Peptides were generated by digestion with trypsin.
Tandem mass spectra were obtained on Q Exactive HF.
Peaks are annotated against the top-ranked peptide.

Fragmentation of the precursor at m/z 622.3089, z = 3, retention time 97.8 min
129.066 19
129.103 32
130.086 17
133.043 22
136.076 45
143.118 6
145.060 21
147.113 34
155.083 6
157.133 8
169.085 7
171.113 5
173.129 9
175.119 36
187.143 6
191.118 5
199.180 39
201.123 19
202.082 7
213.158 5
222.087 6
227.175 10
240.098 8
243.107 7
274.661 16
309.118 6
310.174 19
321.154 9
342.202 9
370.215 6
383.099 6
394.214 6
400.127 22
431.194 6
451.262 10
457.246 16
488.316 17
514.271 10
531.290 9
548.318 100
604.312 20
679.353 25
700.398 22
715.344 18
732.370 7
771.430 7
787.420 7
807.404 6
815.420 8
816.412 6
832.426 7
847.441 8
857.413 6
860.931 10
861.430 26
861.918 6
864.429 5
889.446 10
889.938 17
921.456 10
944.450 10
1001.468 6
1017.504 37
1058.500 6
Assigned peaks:
- 136.08: Imm-Y
- 145.06: b2
- 175.12: y1
- 202.08: b3
- 243.11: int. GGQ
- 274.66: y4++
- 321.15: y2-NH3
- 370.22: int. GGVR
- 431.19: int. PGFE
- 451.26: y3
- 514.27: b6
- 531.29: y4-NH3
- 548.32: y4
- 679.35: y5
- 787.42: a9
- 807.40: y6
- 815.42: b9
- 832.43: y15++
- 860.93: y16++
- 864.43: y7
- 889.45: y17++
- 921.46: y8
- 944.45: b10
- 1001.47: b11
- 1058.50: b12
Best candidate: SGGGVRPGFEGGQMPLYR
Confidence: 99%
Modifications: none
Monoisotopic mass: 1863.9050 Da
Precursor error: -0.1 ppm
Intensity explained: 42%
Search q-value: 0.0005
Observed mass: 1863.905 Da
Residues whose order the peaks leave open: G4-R6, P7-F9, L16-Y17